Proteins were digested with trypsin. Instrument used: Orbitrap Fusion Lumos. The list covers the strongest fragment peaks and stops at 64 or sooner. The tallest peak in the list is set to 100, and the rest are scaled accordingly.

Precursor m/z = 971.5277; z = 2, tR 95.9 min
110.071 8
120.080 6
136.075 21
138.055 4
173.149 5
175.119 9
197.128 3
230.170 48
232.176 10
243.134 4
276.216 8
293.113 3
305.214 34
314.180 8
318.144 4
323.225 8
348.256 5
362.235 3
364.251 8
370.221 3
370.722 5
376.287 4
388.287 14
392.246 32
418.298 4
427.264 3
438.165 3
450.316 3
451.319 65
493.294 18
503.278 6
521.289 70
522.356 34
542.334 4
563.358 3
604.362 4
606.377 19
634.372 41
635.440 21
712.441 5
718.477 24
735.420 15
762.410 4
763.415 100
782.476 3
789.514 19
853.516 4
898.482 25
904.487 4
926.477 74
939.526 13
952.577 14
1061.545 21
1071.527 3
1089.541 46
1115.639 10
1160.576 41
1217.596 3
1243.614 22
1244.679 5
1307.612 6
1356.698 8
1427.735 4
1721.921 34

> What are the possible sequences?
(tmtpro)-SEIEYYAM(ox)LAK(tmtpro) - 99%

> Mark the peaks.
| m/z | ion |
|---|---|
| 136.075 | Imm-Y |
| 243.134 | EI internal |
| 293.113 | EY internal |
| 305.214 | cleaved tag |
| 364.251 | a1 |
| 392.246 | b1 |
| 427.264 | y5++ |
| 451.319 | y1 |
| 493.294 | a2 |
| 503.278 | b2-H2O |
| 521.289 | b2 |
| 522.356 | y2 |
| 606.377 | a3 |
| 634.372 | b3 |
| 635.440 | y3 |
| 718.477 | y4-CH4SO |
| 735.420 | a4 |
| 763.415 | b4 |
| 782.476 | y4 |
| 789.514 | y5-CH4SO |
| 853.516 | y5 |
| 898.482 | a5 |
| 926.477 | b5 |
| 939.526 | precursor-CH4SO++ |
| 952.577 | y6-CH4SO |
| 1061.545 | a6 |
| 1071.527 | b6-H2O |
| 1089.541 | b6 |
| 1115.639 | y7-CH4SO |
| 1160.576 | b7 |
| 1243.614 | b8-CH4SO |
| 1244.679 | y8-CH4SO |
| 1307.612 | b8 |
| 1356.698 | b9-CH4SO |
| 1427.735 | b10-CH4SO |

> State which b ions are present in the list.
b1, b2, b3, b4, b5, b6, b7 and b8.

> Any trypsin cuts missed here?
None present.

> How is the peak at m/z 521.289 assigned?
Ion: b2. m/z: 521.289. Corresponds to the first 2 residues (SE), charge 1+.